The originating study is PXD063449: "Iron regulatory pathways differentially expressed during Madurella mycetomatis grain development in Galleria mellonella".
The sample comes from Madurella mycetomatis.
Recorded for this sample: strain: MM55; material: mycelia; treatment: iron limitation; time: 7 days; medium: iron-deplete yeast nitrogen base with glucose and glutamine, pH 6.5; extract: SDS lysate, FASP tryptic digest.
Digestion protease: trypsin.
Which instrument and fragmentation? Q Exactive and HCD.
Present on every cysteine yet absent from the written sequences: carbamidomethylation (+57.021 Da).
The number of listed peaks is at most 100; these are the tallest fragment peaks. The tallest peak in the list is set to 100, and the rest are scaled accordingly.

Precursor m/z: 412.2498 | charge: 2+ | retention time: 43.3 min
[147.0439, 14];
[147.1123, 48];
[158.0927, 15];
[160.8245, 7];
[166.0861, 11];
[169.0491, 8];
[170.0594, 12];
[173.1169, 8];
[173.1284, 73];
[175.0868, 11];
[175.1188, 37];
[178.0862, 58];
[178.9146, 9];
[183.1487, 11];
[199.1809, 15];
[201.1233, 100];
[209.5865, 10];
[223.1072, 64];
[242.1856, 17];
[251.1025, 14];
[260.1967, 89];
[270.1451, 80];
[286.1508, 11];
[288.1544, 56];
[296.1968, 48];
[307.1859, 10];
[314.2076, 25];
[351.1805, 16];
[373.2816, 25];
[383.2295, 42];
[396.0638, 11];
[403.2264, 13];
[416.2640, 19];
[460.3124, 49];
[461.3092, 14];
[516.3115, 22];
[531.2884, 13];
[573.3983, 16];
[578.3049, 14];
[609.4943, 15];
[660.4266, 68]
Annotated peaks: 147.1123 y_1 +K | 260.1967 y_2 +L | 373.2816 y_3 +L | 460.3124 y_4 +S | 573.3983 y_5 +L | 660.4266 y_6 +S | 251.1025 b_2 +YS | 242.1856 y_2-H2O | 223.1072 a_2 | 270.1451 int(SLS-H2O) | 288.1544 int(SLS) | 296.1968 int(LSL-H2O) | 314.2076 int(LSL)
First choice: YSLSLLK
Confidence: 99%
Also possible: none
Modified residues: none
Elemental formula: C39H66N8O11
Calculated monoisotopic mass: 822.4851 Da
Precursor error: -0.1 ppm
Share of listed intensity explained: 50%
Cleavages seen: 6 of 6
Protein: Importin alpha re-exporter (MMYC01_202477, A0A175WC40)
Precursor neutral mass: 822.485 Da